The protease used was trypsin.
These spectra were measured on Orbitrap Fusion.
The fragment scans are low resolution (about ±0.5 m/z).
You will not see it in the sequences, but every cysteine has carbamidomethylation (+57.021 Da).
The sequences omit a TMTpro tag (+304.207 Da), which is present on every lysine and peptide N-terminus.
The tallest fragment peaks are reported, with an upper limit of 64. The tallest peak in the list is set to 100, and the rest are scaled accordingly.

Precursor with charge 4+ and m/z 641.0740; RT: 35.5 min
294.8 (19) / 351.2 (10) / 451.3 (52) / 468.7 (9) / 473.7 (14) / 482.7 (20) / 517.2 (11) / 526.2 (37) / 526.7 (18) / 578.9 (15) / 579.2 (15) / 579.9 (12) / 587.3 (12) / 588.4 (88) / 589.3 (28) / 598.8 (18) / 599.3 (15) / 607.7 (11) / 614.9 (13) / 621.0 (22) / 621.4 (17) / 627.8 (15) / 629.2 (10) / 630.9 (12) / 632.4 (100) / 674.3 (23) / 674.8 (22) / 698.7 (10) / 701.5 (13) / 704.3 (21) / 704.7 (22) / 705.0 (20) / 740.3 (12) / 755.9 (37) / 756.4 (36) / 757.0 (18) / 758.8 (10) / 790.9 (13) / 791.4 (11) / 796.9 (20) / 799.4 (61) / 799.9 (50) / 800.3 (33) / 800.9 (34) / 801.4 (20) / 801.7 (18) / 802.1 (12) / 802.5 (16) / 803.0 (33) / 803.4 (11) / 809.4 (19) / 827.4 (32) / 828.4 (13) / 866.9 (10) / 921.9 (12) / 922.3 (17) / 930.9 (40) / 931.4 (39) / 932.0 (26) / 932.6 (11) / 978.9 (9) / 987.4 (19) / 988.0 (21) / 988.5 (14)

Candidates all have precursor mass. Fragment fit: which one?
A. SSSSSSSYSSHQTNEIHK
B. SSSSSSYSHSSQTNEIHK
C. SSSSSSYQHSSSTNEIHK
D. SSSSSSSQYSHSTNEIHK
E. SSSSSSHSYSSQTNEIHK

Pick E, SSSSSSHSYSSQTNEIHK. Matched b and y ions: 16 for A, 18 for B, 16 for C, 15 for D and 22 for E.

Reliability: very high, 99%
Identified fragments: 451.3: y(1), 588.4: y(2), 701.5: y(3), 674.3: y(9)++, 755.9: y(10)++, 799.4: y(11)++, 740.3: b(5), 827.4: b(6), 526.2: b(8)++, 607.7: b(9)++, 758.8: b(12)++, 930.9: b(15)++, 987.4: b(16)++, 809.4: b(13)++ or b(6)-H2O, 589.3: y(2) 13C, 828.4: b(6) 13C